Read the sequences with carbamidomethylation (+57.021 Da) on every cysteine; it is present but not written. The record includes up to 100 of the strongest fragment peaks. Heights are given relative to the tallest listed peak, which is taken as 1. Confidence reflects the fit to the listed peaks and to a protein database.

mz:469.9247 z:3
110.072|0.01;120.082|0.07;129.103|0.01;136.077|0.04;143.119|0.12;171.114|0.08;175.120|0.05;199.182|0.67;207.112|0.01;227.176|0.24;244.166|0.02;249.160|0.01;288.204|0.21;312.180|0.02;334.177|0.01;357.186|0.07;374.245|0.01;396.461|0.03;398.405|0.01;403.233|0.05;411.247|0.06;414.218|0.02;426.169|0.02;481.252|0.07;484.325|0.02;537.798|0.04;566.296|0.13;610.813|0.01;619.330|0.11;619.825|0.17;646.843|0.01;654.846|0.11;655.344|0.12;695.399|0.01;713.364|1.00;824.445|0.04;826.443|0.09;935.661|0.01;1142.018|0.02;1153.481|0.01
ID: VAYLHENGIVHR (0.99)
Mods: none
Chemical formula: C63H98N20O17
Mass error: +7.4 ppm
Bond coverage: 9 of 11
Protein match: Calcium/calmodulin-dependent protein kinase type IV (CAMK4, Q16566)
Taxon: Homo sapiens
Observed mass: 1406.752 Da
Fragment assignments:
ion	m/z
b6	713.364
a2	143.119
y11++ 13C	655.344
y10++	619.330
y11++	654.846
b2	171.114
b6++	357.186
y8++	481.252
y3	411.247
y1	175.120
immonium Y	136.077
y9++	537.798
y7	824.445
y2	312.180
YLH internal	414.218
immonium H	110.072
y6	695.399
y10-NH3++	610.813
b3	334.177

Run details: The material is from Homo sapiens. These are HCD spectra.